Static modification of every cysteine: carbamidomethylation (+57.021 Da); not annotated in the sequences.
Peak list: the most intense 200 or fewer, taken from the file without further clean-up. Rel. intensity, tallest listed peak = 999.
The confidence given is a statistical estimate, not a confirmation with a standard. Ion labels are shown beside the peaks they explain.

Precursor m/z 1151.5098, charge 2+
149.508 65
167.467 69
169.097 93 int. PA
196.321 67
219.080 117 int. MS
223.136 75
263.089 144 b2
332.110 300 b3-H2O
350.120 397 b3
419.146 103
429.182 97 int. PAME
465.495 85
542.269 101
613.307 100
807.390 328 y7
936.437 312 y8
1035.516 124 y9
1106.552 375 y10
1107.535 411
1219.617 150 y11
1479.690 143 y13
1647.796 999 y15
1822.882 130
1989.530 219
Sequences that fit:
* MMSMSSPAMEIAVEGEEMTIK - fairly high, 90%
Modified residues: none | Monoisotopic mass: 2301.0071 Da | Mass error: -0.9 ppm | Share of listed intensity explained: 72% | Backbone bonds with an ion: 9 of 20 | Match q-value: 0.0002 | Protein: Fatty acid-binding protein-like (LOC113491740, A0A7E5V8S4) | Location: 32-52 | Species: Trichoplusia ni | Precursor neutral mass: 2301.005 Da

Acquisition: The study's record names Spodoptera frugiperda and Trichoplusia ni. Sample conditions: strain: High Five; material: cells; extract: tryptic peptides, high pH reversed-phase prefractionated; method: MaxQuant Andromeda peak list, HCD FTMS. Digestion enzyme: trypsin. Note that fragments of known charge are reported as if singly charged.